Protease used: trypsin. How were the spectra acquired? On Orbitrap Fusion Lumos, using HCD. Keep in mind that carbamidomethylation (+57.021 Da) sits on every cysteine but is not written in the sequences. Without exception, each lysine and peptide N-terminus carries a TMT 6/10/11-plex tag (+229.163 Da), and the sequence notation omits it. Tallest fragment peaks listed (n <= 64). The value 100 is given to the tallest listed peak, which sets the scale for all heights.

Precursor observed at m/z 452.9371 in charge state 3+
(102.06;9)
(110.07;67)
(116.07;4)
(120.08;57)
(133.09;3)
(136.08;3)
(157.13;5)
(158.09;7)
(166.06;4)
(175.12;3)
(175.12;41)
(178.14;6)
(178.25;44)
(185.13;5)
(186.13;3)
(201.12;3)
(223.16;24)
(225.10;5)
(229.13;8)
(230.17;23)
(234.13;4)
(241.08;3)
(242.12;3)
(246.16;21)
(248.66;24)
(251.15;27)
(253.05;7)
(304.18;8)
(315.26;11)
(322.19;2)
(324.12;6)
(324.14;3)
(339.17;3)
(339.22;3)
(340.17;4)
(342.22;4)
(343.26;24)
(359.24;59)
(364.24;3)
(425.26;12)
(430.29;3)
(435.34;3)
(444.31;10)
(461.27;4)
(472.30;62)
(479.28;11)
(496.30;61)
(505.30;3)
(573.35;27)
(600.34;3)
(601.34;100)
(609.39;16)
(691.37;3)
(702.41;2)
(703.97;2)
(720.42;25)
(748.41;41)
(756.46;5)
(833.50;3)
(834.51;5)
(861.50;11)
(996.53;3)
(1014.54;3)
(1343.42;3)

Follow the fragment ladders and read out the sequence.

Precursor: m/z 452.9371; charge: 3+; neutral mass: 1355.789 Da.

Stepping through the y ions from the C-terminus, beginning from water plus a proton (19.018):
y1 175.12: +156.10 = R
y2 246.16: +71.04 = A
y3 359.24: +113.08 = L/I
y4 496.30: +137.06 = H
y5 609.39: +113.09 = L/I
y6 756.46: +147.07 = F
y8 1014.54: +258.08 = a mass that would fit E + E
Last y ion to MH+: 342.26 = L/I with the terminal +229.16

In the b series, reading runs from the N-terminus and begins at a proton (1.007):
b1 343.26: +342.25 = L/I with the terminal +229.16
b2 472.30: +129.04 = E
b3 601.34: +129.04 = a mass that would fit E
b4 748.41: +147.07 = F
b5 861.50: +113.09 = L/I

Partial sequence: LE{129.04}FLHLAR. L = Leu or Ile.

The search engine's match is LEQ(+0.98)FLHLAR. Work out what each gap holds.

129.04 = Q(+0.98) (calculated 129.043)
Total: 1355.776 Da calculated, 1355.789 Da from the precursor.

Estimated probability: 0.99
Interpreted peaks:
b3	601.34
imm H	110.07
b2	472.30
y4	496.30
y3	359.24
imm F	120.08
b4	748.41
y1	175.12
int LH	251.15
a3	573.35
a4	720.42
y4++	248.66
int LH-CO	223.16
b1	343.26
intact tag	230.17
y2	246.16
y5	609.39
b5	861.50
y4-NH3	479.28
a1	315.26
a2	444.31
imm E	102.06
y2-NH3	229.13
y1-NH3	158.09
int LA	185.13
int LA-CO	157.13
y6	756.46
y3-NH3	342.22
a5	833.50
y8	1014.54
int LHL	364.24
y8-H2O	996.53
int HLA	322.19